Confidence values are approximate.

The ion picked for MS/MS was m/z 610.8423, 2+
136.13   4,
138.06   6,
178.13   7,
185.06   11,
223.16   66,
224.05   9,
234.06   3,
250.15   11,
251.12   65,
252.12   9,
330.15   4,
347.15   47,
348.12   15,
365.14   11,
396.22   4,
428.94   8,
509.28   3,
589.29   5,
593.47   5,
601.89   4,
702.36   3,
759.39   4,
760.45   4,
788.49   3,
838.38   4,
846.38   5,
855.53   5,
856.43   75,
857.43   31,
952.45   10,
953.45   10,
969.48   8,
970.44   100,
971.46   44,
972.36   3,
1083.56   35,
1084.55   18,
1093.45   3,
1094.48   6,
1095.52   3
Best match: HLNPGLQLYR(+10.01)
Certainty: high
Modifications: a heavy SILAC label on R10
Matched intensity: 85%
Cleavages seen: 7 of 9
Source protein: Arf-GAP with coiled-coil, ANK repeat and PH domain-containing protein 2 (ACAP2, Q15057)
Neutral mass: 1219.670 Da
Stretches of unproven order: Q7-Y9
Ion assignments:
185.06  y1
589.29  y4
702.36  y5
759.39  y6
856.43  y7
970.44  y8
1083.56  y9
251.12  b2
365.14  b3
330.15  y2-H2O
838.38  y7-H2O
952.45  y8-H2O
953.45  y8-NH3
234.06  b2-NH3
347.15  b3-H2O
855.53  b8-H2O
223.16  a2
348.12  y2 or b3-NH3
601.89  parent-H2O^2
136.13  imm(Y)
857.43  y7 iso1
971.46  y8 iso1
1084.55  y9 iso1

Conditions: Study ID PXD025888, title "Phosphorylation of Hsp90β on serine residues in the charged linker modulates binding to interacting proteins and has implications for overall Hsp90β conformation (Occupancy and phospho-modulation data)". Derived from Homo sapiens. Spectra were acquired on Orbitrap Fusion. Fragment tolerance: 0.5 m/z.